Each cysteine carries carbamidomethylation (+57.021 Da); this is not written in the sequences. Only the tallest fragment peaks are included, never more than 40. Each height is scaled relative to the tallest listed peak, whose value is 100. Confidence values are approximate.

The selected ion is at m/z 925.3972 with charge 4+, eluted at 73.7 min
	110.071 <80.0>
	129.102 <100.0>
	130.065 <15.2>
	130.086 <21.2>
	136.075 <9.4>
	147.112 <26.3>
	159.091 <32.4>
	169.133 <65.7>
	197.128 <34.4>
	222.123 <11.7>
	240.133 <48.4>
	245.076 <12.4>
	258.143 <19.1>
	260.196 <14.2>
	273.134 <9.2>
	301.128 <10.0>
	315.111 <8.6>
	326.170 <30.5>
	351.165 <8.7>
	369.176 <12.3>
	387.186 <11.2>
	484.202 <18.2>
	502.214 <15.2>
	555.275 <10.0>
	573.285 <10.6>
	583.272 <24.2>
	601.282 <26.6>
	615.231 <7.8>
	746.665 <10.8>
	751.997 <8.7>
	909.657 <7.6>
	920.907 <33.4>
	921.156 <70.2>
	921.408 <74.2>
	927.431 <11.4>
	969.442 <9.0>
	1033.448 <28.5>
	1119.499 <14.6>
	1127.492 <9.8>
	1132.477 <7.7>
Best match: EKEDVPVEM[+15.9949]SN[+0.9840]GEPGCHYFEQLHYNDMWLK (confidence 60%)
Neutral mass: 3697.560 Da
Interpreted peaks:
	110.071 <80.0> Imm-H
	129.102 <100.0> y1-H2O
	130.065 <15.2> n/a
	130.086 <21.2> y1-NH3
	136.075 <9.4> Imm-Y
	147.112 <26.3> y1
	159.091 <32.4> Imm-W
	169.133 <65.7> internal VP-CO
	197.128 <34.4> internal VP
	222.123 <11.7> n/a
	240.133 <48.4> b2-H2O
	245.076 <12.4> internal ED
	258.143 <19.1> b2
	260.196 <14.2> y2
	273.134 <9.2> internal HY-CO
	301.128 <10.0> internal HY
	315.111 <8.6> internal PGC
	326.170 <30.5> internal PVE
	351.165 <8.7> n/a
	369.176 <12.3> b3-H2O
	387.186 <11.2> b3
	484.202 <18.2> b4-H2O
	502.214 <15.2> b4
	555.275 <10.0> n/a
	573.285 <10.6> a5
	583.272 <24.2> b5-H2O
	601.282 <26.6> b5
	615.231 <7.8> internal PGCHY
	746.665 <10.8> y17 3+
	751.997 <8.7> n/a
	909.657 <7.6> n/a
	920.907 <33.4> parent-H2O 4+
	921.156 <70.2> parent-H2O 4+ 13C
	921.408 <74.2> parent-H2O 4+ 13C2
	927.431 <11.4> n/a
	969.442 <9.0> y7
	1033.448 <28.5> y25 3+
	1119.499 <14.6> y17 2+
	1127.492 <9.8> n/a
	1132.477 <7.7> n/a

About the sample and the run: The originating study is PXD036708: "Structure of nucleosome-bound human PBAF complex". The sample was obtained from Homo sapiens. Conditions of this sample: strain: Expi293F; material: purified recombinant PBAF complex bound to acetylated nucleosome; treatment: DSS cross-linking with ADP-BeF3. Protein cleavage by trypsin. Instrument and fragmentation method: Q Exactive, HCD.